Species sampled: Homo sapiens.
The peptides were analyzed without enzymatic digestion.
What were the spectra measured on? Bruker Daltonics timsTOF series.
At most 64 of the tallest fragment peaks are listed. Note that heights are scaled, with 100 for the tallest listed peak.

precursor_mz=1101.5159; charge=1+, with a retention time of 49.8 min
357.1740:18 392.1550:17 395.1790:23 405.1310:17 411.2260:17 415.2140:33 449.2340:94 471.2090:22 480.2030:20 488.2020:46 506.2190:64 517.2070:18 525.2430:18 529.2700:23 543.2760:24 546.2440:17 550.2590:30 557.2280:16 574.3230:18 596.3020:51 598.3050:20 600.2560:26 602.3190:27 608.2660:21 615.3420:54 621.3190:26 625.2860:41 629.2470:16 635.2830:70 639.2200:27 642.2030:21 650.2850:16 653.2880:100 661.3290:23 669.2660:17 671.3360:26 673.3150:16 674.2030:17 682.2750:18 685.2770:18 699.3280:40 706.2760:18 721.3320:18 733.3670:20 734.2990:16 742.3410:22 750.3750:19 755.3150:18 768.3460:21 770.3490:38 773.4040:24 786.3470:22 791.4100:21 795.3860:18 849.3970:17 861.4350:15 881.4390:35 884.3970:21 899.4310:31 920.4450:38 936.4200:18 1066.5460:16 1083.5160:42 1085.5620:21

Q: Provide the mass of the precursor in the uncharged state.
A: With 1.00728 as the proton mass, (m/z − 1.00728) × 1 = 1100.509 Da.

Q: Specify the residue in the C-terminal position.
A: Tyrosine, written Y.

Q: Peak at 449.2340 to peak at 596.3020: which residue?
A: gap=147.0680; residue=phenylalanine (F); residue mass=147.0684

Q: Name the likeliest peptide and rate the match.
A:
1) ETFQFPVAY: 0.99

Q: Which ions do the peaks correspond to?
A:
m/z 449.2340: y4
m/z 488.2020: b4-18
m/z 506.2190: b4
m/z 596.3020: y5
m/z 625.2860: a5
m/z 635.2830: b5-18
m/z 653.2880: b5
m/z 849.3970: b7
m/z 920.4450: b8
m/z 1083.5160: precursor-18

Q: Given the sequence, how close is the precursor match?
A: By calculation the m/z is 1101.5251, which means an error of -8.4 ppm.

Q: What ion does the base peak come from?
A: The peak at m/z 653.2880 is assigned to b5, which represents the first 5 residues (ETFQF), charge 1+.

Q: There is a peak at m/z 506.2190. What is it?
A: m/z 506.2190 is identified as b4, representing the first 4 residues (ETFQ), charge 1+.

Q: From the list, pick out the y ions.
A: y4 and y5.